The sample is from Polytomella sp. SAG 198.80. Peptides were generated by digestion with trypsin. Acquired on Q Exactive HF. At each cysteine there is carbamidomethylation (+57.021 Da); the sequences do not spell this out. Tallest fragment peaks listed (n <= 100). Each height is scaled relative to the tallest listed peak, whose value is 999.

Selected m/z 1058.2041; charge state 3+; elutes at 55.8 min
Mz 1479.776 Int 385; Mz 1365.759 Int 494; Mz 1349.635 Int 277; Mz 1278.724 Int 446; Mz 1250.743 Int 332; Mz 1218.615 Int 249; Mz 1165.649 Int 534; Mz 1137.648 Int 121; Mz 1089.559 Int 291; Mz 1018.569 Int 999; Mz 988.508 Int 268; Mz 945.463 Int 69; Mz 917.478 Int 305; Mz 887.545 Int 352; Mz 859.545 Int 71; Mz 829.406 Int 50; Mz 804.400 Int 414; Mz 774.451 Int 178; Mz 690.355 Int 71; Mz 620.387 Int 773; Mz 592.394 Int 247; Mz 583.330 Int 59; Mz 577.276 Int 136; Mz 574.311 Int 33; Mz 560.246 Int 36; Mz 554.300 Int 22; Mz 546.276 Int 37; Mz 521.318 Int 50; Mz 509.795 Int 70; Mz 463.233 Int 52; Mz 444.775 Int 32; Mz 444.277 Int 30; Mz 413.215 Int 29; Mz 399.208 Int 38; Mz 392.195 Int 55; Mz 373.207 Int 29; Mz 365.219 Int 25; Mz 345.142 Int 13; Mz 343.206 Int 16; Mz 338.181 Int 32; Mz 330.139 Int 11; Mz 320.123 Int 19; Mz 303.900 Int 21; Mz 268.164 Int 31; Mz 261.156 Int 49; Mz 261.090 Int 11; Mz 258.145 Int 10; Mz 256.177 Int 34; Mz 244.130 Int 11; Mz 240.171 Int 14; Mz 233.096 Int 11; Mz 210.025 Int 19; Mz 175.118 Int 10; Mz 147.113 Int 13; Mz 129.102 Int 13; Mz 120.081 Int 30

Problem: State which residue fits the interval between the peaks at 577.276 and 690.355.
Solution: The two peaks differ by 113.079; this matches leucine or isoleucine (L/I), residue mass 113.084.

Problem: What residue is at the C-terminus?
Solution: Lysine [K].

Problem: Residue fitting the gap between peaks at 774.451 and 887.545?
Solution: The separation is 113.094, consistent with leucine or isoleucine (L/I) at residue mass 113.084.

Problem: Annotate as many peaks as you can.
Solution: {"120.081": "b2-17^2", "129.102": "y1-18", "147.113": "y1", "233.096": "int. EM-28", "244.130": "y2-17", "256.177": "b2", "258.145": "int. LSG", "261.090": "int. EM", "261.156": "y2", "268.164": "int. PAV", "330.139": "int. SGGQ", "345.142": "int. QSE", "365.219": "int. VPPA", "392.195": "y3", "399.208": "int. PGIM", "413.215": "int. NLNA", "444.277": "b9^2", "444.775": "b9^2 isotope", "463.233": "y4", "509.795": "b10^2", "521.318": "b5", "546.276": "int. PGIMF", "560.246": "y5-17", "577.276": "y5", "583.330": "b11^2", "592.394": "a6", "620.387": "b6", "690.355": "y6", "774.451": "b8", "804.400": "y7", "859.545": "a9", "887.545": "b9", "917.478": "y8", "1018.569": "b10", "1089.559": "y10", "1165.649": "b11", "1218.615": "y11", "1250.743": "a12", "1278.724": "b12", "1349.635": "y12", "1365.759": "b13"}

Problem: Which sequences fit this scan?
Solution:
* RVPPAVPGIMFLSGGQSEMEATLNLNAMNK (99%)

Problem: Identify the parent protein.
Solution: Fructose-bisphosphate aldolase (A6XGS0, Polytomella parva), residues 85 to 114.